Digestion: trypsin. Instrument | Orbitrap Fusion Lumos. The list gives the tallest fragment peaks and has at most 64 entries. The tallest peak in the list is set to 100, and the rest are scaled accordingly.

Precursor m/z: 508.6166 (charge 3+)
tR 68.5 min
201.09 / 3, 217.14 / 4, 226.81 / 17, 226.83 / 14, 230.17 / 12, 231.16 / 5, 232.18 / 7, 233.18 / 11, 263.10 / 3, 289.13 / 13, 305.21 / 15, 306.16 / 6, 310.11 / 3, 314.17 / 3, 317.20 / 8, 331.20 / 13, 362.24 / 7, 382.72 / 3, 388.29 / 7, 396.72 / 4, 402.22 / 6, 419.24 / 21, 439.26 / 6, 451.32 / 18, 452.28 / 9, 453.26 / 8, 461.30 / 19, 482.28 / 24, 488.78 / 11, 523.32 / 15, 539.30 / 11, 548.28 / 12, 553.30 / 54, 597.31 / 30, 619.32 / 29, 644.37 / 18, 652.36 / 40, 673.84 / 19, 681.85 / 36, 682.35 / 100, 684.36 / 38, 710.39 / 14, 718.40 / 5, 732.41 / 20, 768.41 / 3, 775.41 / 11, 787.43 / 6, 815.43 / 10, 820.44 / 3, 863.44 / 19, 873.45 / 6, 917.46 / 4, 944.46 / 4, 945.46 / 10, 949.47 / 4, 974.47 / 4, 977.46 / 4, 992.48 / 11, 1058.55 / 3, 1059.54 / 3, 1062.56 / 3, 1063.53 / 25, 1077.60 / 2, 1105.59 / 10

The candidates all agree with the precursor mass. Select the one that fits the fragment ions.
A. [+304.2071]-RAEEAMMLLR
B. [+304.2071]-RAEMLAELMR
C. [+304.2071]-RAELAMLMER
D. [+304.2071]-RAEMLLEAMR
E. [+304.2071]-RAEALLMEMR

The answer is B. Matched b and y ions stand at 5 for A, 15 for B, 7 for C, 10 for D and 6 for E.

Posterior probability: 99%
Fragment annotation: 306.16 y2 +MR; 419.24 y3 +L; 548.28 y4 +E; 619.32 y5 +A; 732.41 y6 +L; 863.44 y7 +M; 992.48 y8 +E; 1063.53 y9 +A; 231.16 b1++ +[+304.2071]-R; 331.20 b3++ +AE; 396.72 b4++ +M; 453.26 b5++ +L; 488.78 b6++ +A; 1105.59 b7 +E; 553.30 b7++; 289.13 y2-NH3; 402.22 y3-NH3; 644.37 b3-NH3; 775.41 b4-NH3; 1077.60 a7; 314.17 LAE internal; 305.21 intact tag
Probable second peptide in the scan: [+304.2071]-FAEYLDGHIR, 3+, precursor 508.94. Ions: 482.28 y4; 523.32 b2; 597.31 y5; 652.36 b3; 710.39 y6; 815.43 b4; 873.45 y7